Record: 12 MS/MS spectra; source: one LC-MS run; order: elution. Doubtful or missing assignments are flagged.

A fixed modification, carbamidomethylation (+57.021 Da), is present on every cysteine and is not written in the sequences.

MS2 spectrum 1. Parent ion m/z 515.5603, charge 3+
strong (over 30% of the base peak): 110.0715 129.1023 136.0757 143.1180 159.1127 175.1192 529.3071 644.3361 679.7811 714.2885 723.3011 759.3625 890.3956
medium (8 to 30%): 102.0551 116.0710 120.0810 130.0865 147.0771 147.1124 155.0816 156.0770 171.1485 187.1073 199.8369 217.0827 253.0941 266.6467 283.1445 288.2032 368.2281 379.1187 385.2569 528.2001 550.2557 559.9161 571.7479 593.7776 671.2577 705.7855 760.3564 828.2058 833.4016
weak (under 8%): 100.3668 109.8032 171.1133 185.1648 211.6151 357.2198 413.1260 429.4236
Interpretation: VSSEDHMDDGSPIR (99%)
Elemental formula: C61H97N19O26S
Calculated monoisotopic mass: 1543.6573 Da
Matched intensity: 62%
Residues whose order the peaks leave open: S3-E4, D5-H6, G10-S11
Peak labels:
* 102.0551 = immonium E
* 110.0715 = immonium H
* 159.1127 = a2
* 175.1192 = y1
* 187.1073 = b2
* 217.0827 = internal SE
* 253.0941 = internal DH
* 288.2032 = y2
* 368.2281 = y3-NH3
* 385.2569 = y3
* 529.3071 = y5
* 571.7479 = y10(2+)
* 644.3361 = y6
* 679.7811 = y12(2+)
* 714.2885 = y13-H2O(2+)
* 723.3011 = y13(2+)
* 759.3625 = y7
* 890.3956 = y8

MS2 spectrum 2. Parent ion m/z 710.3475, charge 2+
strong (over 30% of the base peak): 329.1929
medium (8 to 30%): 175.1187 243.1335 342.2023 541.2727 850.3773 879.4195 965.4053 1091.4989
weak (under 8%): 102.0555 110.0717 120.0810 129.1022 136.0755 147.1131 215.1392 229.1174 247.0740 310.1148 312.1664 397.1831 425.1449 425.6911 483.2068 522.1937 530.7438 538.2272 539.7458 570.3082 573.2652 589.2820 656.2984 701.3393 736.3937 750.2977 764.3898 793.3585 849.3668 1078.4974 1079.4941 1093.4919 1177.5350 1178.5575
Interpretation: LEVLDGHDPDPGR (99%)
Elemental formula: C60H94N18O22
Calculated monoisotopic mass: 1418.6790 Da
Matched intensity: 90%
Residues whose order the peaks leave open: L1-E2, P9-D10, P11-G12
Peak labels:
* 102.0555 = immonium E
* 110.0717 = immonium H
* 175.1187 = y1
* 215.1392 = a2
* 229.1174 = internal EV
* 243.1335 = b2
* 310.1148 = internal DGH
* 312.1664 = y3-NH3
* 329.1929 = y3
* 342.2023 = b3
* 397.1831 = y7(2+)
* 425.6911 = y8(2+)
* 483.2068 = y9(2+)
* 530.7438 = y10-H2O(2+)
* 539.7458 = y10(2+)
* 541.2727 = y5
* 570.3082 = b5
* 589.2820 = y11(2+)
* 656.2984 = y6
* 701.3393 = prec-H2O(2+)
* 736.3937 = a7
* 764.3898 = b7
* 793.3585 = y7
* 850.3773 = y8
* 879.4195 = b8
* 965.4053 = y9
* 1078.4974 = y10
* 1079.4941 = y10 M+1
* 1091.4989 = b10

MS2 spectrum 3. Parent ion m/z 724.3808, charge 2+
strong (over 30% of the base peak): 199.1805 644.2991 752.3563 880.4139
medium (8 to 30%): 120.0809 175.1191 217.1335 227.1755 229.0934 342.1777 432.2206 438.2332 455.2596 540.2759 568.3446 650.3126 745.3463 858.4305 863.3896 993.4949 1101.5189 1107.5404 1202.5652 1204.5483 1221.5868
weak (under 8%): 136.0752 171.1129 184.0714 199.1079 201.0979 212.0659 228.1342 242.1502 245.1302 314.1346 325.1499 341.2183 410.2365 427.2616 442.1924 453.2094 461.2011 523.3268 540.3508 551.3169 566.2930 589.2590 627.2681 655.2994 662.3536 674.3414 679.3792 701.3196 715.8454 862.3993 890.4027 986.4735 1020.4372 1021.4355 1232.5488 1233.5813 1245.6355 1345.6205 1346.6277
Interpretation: IINNLQPDTTYR (99%)
Elemental formula: C63H102N18O21
Calculated monoisotopic mass: 1446.7467 Da
Matched intensity: 64%
Residues whose order the peaks leave open: T9-Y11
Peak labels:
* 136.0752 = immonium Y
* 175.1191 = y1
* 199.1805 = a2
* 201.0979 = internal NN-CO
* 227.1755 = b2
* 228.1342 = internal IN
* 229.0934 = internal NN
* 242.1502 = internal LQ
* 314.1346 = internal PDT
* 341.2183 = b3
* 342.1777 = internal INN
* 438.2332 = b4-NH3
* 442.1924 = internal QPDT
* 455.2596 = b4
* 540.2759 = y4
* 540.3508 = a5
* 551.3169 = b5-NH3
* 568.3446 = b5
* 655.2994 = y5
* 679.3792 = b6-NH3
* 752.3563 = y6
* 862.3993 = y7-H2O
* 863.3896 = y7-NH3
* 880.4139 = y7
* 993.4949 = y8
* 1107.5404 = y9
* 1204.5483 = y10-NH3
* 1221.5868 = y10

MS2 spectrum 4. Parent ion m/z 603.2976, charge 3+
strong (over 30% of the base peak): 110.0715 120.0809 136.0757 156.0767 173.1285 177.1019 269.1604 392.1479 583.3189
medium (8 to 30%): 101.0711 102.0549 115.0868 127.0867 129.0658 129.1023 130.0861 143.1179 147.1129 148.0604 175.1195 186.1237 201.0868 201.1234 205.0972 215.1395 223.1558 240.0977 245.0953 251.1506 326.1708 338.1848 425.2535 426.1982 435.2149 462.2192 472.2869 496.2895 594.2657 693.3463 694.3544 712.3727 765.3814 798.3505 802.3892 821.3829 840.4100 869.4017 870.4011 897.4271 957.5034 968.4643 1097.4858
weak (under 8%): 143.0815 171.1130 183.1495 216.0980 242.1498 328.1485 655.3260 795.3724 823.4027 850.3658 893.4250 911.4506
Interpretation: GFGVDHGQVAEQSAGVLH (99%)
Elemental formula: C78H118N24O26
Calculated monoisotopic mass: 1806.8649 Da
Matched intensity: 61%
Residues whose order the peaks leave open: G1-F2, G3-Q8, G15-V16
Peak labels:
* 101.0711 = immonium Q
* 102.0549 = immonium E
* 110.0715 = immonium H
* 120.0809 = immonium F
* 129.0658 = internal AG
* 143.1179 = internal VA-CO
* 156.0767 = y1
* 171.1130 = internal VA
* 177.1019 = a2
* 201.0868 = internal AE
* 205.0972 = b2
* 216.0980 = internal QS
* 251.1506 = y2-H2O
* 269.1604 = y2
* 425.2535 = y4
* 496.2895 = y5
* 583.3189 = y6
* 694.3544 = y7-NH3
* 765.3814 = y15-NH3(2+)
* 798.3505 = b8
* 802.3892 = y16(2+)
* 823.4027 = y8-NH3
* 840.4100 = y8
* 897.4271 = b9
* 911.4506 = y9
* 968.4643 = b10
* 1097.4858 = b11

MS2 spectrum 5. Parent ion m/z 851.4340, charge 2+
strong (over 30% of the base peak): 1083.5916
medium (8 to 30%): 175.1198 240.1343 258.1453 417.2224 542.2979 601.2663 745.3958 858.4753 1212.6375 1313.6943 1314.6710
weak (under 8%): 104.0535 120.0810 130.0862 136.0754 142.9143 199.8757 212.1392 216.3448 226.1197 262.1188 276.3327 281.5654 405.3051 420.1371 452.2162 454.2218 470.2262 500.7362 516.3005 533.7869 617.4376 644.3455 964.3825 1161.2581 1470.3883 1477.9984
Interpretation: GSIMTEPQITQVNQR (99%)
Elemental formula: C70H120N22O25S
Calculated monoisotopic mass: 1700.8516 Da
Matched intensity: 76%
Residues whose order the peaks leave open: G1-I3, P7-Q8, Q11-V12, N13-Q14
Peak labels:
* 104.0535 = immonium M
* 175.1198 = y1
* 226.1197 = internal PQ
* 240.1343 = b3-H2O
* 258.1453 = b3
* 417.2224 = y3
* 533.7869 = y9-NH3(2+)
* 542.2979 = y9(2+)
* 601.2663 = b6-H2O
* 644.3455 = y5
* 745.3958 = y6
* 858.4753 = y7
* 1083.5916 = y9
* 1212.6375 = y10
* 1313.6943 = y11

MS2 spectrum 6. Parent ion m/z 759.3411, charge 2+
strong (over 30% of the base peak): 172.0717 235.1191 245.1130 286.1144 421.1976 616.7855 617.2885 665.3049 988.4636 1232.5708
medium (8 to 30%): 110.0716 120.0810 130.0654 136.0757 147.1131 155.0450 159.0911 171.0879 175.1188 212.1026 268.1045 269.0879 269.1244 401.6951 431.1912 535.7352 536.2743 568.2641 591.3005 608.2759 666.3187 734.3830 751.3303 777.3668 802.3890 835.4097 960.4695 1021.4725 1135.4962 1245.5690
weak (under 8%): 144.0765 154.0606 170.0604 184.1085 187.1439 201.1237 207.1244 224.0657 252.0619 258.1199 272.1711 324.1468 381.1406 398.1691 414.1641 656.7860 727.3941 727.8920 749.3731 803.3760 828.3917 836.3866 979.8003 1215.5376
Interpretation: NGNPNGEGLPHWPE (99%)
Elemental formula: C66H92N20O22
Calculated monoisotopic mass: 1516.6695 Da
Matched intensity: 68%
Residues whose order the peaks leave open: N1-G2, G6-E7, G8-L9, P10-H11, P13-E14
Peak labels:
* 110.0716 = immonium H
* 144.0765 = a2
* 154.0606 = b2-H2O
* 155.0450 = b2-NH3
* 159.0911 = immonium W
* 172.0717 = b2
* 184.1085 = internal NP-CO
* 207.1244 = internal PH-CO
* 212.1026 = internal NP
* 235.1191 = internal PH
* 245.1130 = y2
* 258.1199 = a3
* 268.1045 = b3-H2O
* 269.0879 = b3-NH3
* 269.1244 = internal GNP
* 286.1144 = b3
* 324.1468 = internal HW
* 398.1691 = internal PNGE
* 421.1976 = internal PHW
* 431.1912 = y3
* 535.7352 = b11-NH3(2+)
* 568.2641 = y10(2+)
* 608.2759 = y11-NH3(2+)
* 616.7855 = y11(2+)
* 617.2885 = y11(2+) M+1
* 665.3049 = y5
* 835.4097 = y7
* 1021.4725 = y9
* 1215.5376 = y11-NH3
* 1232.5708 = y11

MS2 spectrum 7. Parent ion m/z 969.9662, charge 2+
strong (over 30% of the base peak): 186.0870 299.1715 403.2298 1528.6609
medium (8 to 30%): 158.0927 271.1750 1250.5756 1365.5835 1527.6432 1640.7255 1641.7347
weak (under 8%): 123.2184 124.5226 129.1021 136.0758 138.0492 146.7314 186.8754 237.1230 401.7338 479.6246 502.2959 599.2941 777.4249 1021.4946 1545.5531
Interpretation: NAIIYNNN(+0.98)EDFQVGQAK (65%) / NAIIYNN(+0.98)NEDFQVGQAK (25%) / NAIIYN(+0.98)NNEDFQVGQAK (5%)
Localization is not certain.
Peak labels, taking the likeliest candidate:
* 129.1021 = y1-H2O
* 136.0758 = immonium Y
* 158.0927 = a2
* 186.0870 = b2
* 271.1750 = a3
* 299.1715 = b3
* 403.2298 = y4
* 502.2959 = y5
* 777.4249 = y7
* 1021.4946 = y9
* 1250.5756 = y11

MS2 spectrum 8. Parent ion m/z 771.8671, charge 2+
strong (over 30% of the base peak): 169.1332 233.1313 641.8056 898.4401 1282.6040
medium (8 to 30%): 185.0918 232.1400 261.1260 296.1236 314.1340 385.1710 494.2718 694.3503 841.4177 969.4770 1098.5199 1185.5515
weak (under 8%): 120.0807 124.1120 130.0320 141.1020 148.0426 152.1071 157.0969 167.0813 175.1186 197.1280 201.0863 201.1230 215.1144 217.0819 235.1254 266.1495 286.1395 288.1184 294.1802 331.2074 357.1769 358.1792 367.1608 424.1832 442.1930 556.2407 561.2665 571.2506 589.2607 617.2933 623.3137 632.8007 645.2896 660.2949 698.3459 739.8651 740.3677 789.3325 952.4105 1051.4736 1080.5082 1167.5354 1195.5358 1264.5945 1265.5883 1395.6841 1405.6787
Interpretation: M(+15.99)LPSEAGFAEYVGR (99%)
Elemental formula: C68H103N17O22S
Calculated monoisotopic mass: 1541.7184 Da
Matched intensity: 87%
Residues whose order the peaks leave open: none
Peak labels:
* 120.0807 = immonium F
* 157.0969 = internal VG
* 167.0813 = internal PS-H2O
* 175.1186 = y1
* 185.0918 = internal PS
* 197.1280 = b2-CH4SO
* 201.0863 = internal EA
* 215.1144 = y2-NH3
* 217.0819 = internal SE
* 232.1400 = y2
* 233.1313 = a2
* 261.1260 = b2
* 288.1184 = internal SEA
* 294.1802 = b3-CH4SO
* 296.1236 = internal PSE-H2O
* 314.1340 = internal PSE
* 331.2074 = y3
* 358.1792 = b3
* 385.1710 = internal PSEA
* 442.1930 = internal PSEAG
* 494.2718 = y4
* 556.2407 = b5-H2O
* 589.2607 = internal PSEAGF
* 617.2933 = a6
* 623.3137 = y5
* 632.8007 = y12-H2O(2+)
* 641.8056 = y12(2+)
* 645.2896 = b6
* 694.3503 = y6
* 698.3459 = y13(2+)
* 739.8651 = prec-CH4SO(2+)
* 740.3677 = prec-CH4SO(2+) M+1
* 841.4177 = y7
* 898.4401 = y8
* 969.4770 = y9
* 1080.5082 = y10-H2O
* 1098.5199 = y10
* 1167.5354 = y11-H2O
* 1185.5515 = y11
* 1264.5945 = y12-H2O
* 1265.5883 = y12-NH3
* 1282.6040 = y12
* 1395.6841 = y13

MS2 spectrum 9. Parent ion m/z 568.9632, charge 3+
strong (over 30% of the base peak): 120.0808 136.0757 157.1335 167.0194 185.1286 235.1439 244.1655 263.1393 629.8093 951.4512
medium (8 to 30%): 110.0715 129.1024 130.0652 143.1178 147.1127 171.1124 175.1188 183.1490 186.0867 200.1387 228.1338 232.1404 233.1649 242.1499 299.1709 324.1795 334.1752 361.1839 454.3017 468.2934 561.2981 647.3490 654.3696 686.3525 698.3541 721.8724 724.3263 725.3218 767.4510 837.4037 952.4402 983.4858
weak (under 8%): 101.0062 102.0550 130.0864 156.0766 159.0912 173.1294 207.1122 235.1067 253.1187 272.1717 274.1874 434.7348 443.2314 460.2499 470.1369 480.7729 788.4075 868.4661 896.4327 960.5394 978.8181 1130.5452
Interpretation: VYALGAFDGLHTVEGR (99%)
Elemental formula: C77H117N21O23
Calculated monoisotopic mass: 1703.8631 Da
Matched intensity: 59%
Residues whose order the peaks leave open: V1-Y2, G5-A6, G9-L10
Peak labels:
* 102.0550 = immonium E
* 110.0715 = immonium H
* 120.0808 = immonium F
* 136.0757 = immonium Y
* 143.1178 = internal LG-CO
* 157.1335 = internal AL-CO
* 171.1124 = internal LG
* 175.1188 = y1
* 185.1286 = internal AL
* 207.1122 = internal YA-CO
* 232.1404 = y2
* 235.1067 = internal YA
* 235.1439 = a2
* 242.1499 = internal ALG
* 263.1393 = b2
* 334.1752 = b3
* 361.1839 = y3
* 434.7348 = y8(2+)
* 443.2314 = y4-NH3
* 460.2499 = y4
* 561.2981 = y5
* 629.8093 = y12(2+)
* 686.3525 = y13(2+)
* 698.3541 = y6
* 721.8724 = y14(2+)
* 837.4037 = b8
* 868.4661 = y8
* 983.4858 = y9
* 1130.5452 = y10

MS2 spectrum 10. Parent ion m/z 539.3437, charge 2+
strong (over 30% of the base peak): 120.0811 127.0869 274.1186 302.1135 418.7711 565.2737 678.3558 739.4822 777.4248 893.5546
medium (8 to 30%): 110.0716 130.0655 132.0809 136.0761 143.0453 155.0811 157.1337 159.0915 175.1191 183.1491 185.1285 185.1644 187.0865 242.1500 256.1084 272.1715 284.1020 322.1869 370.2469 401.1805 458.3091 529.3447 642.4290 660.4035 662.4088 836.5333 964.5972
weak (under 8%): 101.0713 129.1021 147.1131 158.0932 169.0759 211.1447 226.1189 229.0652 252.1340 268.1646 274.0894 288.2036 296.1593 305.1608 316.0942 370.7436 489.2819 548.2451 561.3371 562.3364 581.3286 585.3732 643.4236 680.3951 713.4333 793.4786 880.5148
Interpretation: IAGPPIAGLLR (99%)
Elemental formula: C50H88N14O12
Calculated monoisotopic mass: 1076.6706 Da
Matched intensity: 35%
Residues whose order the peaks leave open: G8-L9
Peak labels:
* 157.1337 = a2
* 158.0932 = y1-NH3
* 175.1191 = y1
* 185.1285 = b2
* 226.1189 = internal AGP
* 242.1500 = b3
* 252.1340 = internal GPP
* 288.2036 = y2
* 370.2469 = y7(2+)
* 418.7711 = y8(2+)
* 458.3091 = y4
* 529.3447 = y5
* 642.4290 = y6
* 739.4822 = y7
* 836.5333 = y8
* 893.5546 = y9
* 964.5972 = y10

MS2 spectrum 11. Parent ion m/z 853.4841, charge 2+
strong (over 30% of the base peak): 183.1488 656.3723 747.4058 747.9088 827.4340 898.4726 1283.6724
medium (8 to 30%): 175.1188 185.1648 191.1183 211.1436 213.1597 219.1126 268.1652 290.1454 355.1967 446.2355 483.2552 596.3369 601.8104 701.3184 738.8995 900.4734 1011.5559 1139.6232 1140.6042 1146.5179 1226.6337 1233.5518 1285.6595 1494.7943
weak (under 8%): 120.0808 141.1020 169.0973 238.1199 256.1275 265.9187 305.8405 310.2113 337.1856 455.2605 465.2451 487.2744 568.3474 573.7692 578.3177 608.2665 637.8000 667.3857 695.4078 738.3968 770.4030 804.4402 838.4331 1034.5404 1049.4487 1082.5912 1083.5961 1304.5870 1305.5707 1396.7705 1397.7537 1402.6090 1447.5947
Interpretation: VLPLGSGAIAGNPLGVDR (99%)
Elemental formula: C75H128N22O23
Calculated monoisotopic mass: 1704.9523 Da
Matched intensity: 66%
Residues whose order the peaks leave open: V1-L2, G5-S6, G11-N12, P13-L14, G15-V16
Peak labels:
* 175.1188 = y1
* 183.1488 = internal LP-CO
* 185.1648 = a2
* 211.1436 = internal LP
* 213.1597 = b2
* 268.1652 = internal PLG
* 290.1454 = y2
* 310.2113 = b3
* 355.1967 = internal PLGS
* 446.2355 = y4
* 483.2552 = internal PLGSGA
* 656.3723 = y6
* 695.4078 = b8
* 738.3968 = y16-H2O(2+)
* 738.8995 = y16-NH3(2+)
* 747.4058 = y16(2+)
* 747.9088 = y16(2+) M+1
* 827.4340 = y8
* 898.4726 = y9
* 1011.5559 = y10
* 1082.5912 = y11
* 1139.6232 = y12
* 1283.6724 = y14

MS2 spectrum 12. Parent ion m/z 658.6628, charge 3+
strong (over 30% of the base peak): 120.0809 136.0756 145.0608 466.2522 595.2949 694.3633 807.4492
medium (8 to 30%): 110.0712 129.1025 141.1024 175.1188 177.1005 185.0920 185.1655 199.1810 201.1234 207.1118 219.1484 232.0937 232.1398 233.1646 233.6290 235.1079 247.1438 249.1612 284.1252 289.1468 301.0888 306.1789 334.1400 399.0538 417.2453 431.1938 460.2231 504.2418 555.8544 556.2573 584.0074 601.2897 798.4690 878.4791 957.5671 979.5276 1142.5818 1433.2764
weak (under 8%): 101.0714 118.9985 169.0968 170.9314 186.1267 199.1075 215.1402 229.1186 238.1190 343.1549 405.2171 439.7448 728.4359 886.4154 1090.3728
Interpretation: SGSPAN(+0.98)FAVYTALVEPHGR (98%)
Elemental formula: C88H132N24O28
Calculated monoisotopic mass: 1972.9643 Da
Matched intensity: 67%
Residues whose order the peaks leave open: S1-G2, P4-V9, P16-H17
Peak labels:
* 110.0712 = immonium H
* 120.0809 = immonium F
* 136.0756 = immonium Y
* 141.1024 = internal PA-CO
* 145.0608 = b2
* 169.0968 = internal PA
* 175.1188 = y1
* 185.0920 = internal SP
* 201.1234 = internal VE-CO
* 229.1186 = internal VE
* 232.0937 = b3
* 232.1398 = y2
* 233.6290 = y4(2+)
* 284.1252 = internal PAN(+0.98)
* 289.1468 = y5-H2O(2+)
* 334.1400 = internal AN(+0.98)F
* 431.1938 = internal PAN(+0.98)F
* 439.7448 = y8(2+)
* 466.2522 = y4
* 595.2949 = y5
* 694.3633 = y6
* 807.4492 = y7
* 878.4791 = y8
* 979.5276 = y9
* 1142.5818 = y10

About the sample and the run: Material from Homo sapiens was analysed. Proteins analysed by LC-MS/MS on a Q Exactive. The spectra were recorded with HCD fragmentation.